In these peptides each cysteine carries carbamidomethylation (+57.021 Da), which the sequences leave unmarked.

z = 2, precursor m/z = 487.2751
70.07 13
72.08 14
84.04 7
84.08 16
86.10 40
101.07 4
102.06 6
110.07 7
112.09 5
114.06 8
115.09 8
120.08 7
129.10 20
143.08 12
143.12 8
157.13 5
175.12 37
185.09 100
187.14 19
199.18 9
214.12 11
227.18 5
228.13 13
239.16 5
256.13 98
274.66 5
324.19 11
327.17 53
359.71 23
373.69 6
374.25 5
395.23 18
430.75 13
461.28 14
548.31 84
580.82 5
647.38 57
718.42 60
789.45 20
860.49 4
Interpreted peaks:
  72.08 imm(V)
  84.08 imm(K-NH3)
  112.09 imm(R-NH3)
  114.06 b1
  115.09 int AA-CO
  143.08 int AA
  175.12 y1
  185.09 b2
  214.12 int AAA
  228.13 a3
  256.13 b3
  274.66 y5^2+
  324.19 y6^2+
  327.17 b4
  359.71 y7^2+
  374.25 y3
  395.23 y8^2+
  430.75 y9^2+
  461.28 y4
  548.31 y5
  647.38 y6
  718.42 y7
  789.45 y8
  860.49 y9
Top hit: [Acetyl]-AAAAVSSAKR
Confidence: 99%
Mods: acetylation on the N-terminus; Precursor mass error: +0.4 ppm; Intensity explained: 81%; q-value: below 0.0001; Taxon: Homo sapiens; Neutral mass: 972.536 Da

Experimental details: Organisms in this study: Homo sapiens and Mus musculus. The protein sample was treated with trypsin for digestion. Measurements were performed with Q Exactive as the instrument.